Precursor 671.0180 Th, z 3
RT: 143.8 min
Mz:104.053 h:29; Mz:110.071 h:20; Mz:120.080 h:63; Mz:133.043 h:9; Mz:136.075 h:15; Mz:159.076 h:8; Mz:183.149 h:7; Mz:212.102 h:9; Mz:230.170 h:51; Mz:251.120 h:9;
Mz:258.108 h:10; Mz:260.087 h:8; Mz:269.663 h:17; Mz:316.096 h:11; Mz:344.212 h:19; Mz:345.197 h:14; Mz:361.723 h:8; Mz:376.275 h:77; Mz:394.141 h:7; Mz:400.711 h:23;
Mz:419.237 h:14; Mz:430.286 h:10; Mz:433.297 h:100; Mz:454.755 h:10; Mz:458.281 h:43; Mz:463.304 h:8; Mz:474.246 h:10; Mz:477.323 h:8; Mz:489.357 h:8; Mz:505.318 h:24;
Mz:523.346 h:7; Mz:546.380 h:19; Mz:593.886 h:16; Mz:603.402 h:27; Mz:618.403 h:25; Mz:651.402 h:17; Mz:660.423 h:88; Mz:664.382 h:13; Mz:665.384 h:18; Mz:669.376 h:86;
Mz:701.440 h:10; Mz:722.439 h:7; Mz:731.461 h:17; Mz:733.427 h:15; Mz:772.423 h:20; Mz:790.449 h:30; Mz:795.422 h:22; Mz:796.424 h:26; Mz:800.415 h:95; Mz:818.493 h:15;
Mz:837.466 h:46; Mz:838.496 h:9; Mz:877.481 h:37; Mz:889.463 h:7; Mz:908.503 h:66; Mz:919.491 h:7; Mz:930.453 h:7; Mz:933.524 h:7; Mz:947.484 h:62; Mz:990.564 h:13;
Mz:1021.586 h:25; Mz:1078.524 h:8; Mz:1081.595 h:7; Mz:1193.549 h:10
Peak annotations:
376.275 y1
433.297 y2
546.380 y3
603.402 y4
660.423 y5
731.461 y6
818.493 y7
933.524 y8
345.197 b1
458.281 b2
669.376 b4
800.415 b5
947.484 b6
1078.524 b7
1193.549 b8
930.453 b6-NH3
430.286 a2
772.423 a5
919.491 a6
159.076 internal SA
212.102 internal PN
394.141 internal FMD
104.053 imm(M)
120.080 imm(F)
230.170 cleaved tag
Likeliest peptide: (tmt)-DIPNMFMDSAGGLGK(tmt) (99%)
Modifications: a TMT 6/10/11-plex tag on the N-terminus and a TMT 6/10/11-plex tag on K15 | Calculated monoisotopic mass: 2010.0320 Da | Error: +0.1 ppm | Intensity explained: 57% | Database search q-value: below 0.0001 | Neutral mass: 2010.032 Da | Order not shown by the fragments: P3-N4

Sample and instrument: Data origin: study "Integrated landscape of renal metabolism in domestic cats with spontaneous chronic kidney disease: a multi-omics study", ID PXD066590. The material is from Felis catus. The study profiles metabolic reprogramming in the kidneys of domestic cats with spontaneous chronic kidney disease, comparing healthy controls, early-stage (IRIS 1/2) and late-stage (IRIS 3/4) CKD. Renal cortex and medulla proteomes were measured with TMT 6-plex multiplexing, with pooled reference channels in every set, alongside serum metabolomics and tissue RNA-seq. Experimental condition: material: kidney cortex. Protease: trypsin. Data acquired on Orbitrap Fusion Lumos.